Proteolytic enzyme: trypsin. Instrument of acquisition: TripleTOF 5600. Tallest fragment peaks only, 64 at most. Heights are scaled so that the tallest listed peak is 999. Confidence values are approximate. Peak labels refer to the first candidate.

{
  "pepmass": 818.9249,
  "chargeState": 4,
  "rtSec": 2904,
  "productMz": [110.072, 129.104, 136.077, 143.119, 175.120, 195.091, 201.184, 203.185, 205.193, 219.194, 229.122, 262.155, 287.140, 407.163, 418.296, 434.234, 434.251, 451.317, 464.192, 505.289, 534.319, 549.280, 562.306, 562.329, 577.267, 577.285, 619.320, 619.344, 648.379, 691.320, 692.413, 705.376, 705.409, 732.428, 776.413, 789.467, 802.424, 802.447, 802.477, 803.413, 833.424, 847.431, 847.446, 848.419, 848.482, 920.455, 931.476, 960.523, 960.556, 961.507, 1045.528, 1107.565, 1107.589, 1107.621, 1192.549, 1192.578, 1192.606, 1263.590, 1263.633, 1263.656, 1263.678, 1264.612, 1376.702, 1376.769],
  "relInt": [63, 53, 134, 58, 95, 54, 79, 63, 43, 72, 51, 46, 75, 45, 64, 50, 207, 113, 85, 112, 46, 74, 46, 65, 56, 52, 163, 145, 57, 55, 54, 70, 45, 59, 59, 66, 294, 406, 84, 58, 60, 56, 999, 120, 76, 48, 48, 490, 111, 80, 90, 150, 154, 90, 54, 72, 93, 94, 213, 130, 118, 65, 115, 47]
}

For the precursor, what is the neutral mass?
It is 3271.670 Da, since (m/z − 1.00728) × 4 gives that value.

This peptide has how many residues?
Length: 30 residues.

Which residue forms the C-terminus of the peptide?
R = arginine.

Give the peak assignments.
175.120 is y1 +R | 262.155 is y2 +S | 648.379 is y6 | 705.376 is y7 +G | 802.447 is y8 +P | 931.476 is y9 +E | 1045.528 is y10 +N | 1192.606 is y11 +F | 1263.633 is y12 +A | 1376.702 is y13 +I | 920.455 is y18++ | 434.251 is b1 +[+304.2054]-E | 505.289 is b2 +A | 562.306 is b3 +G | 619.344 is b4 +G | 732.428 is b5 +I | 847.446 is b6 +D | 960.523 is b7 +L | 1107.589 is b8 +F | 1263.678 is b10 +VG | 534.319 is a3 | 110.072 is immonium H

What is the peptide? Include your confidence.
1. [+304.2054]-EAGGIDLFVGGIGPDGHIAFNEPGSSLVSR, 0.99

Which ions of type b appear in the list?
b1, b2, b3, b4, b5, b6, b7, b8 and b10.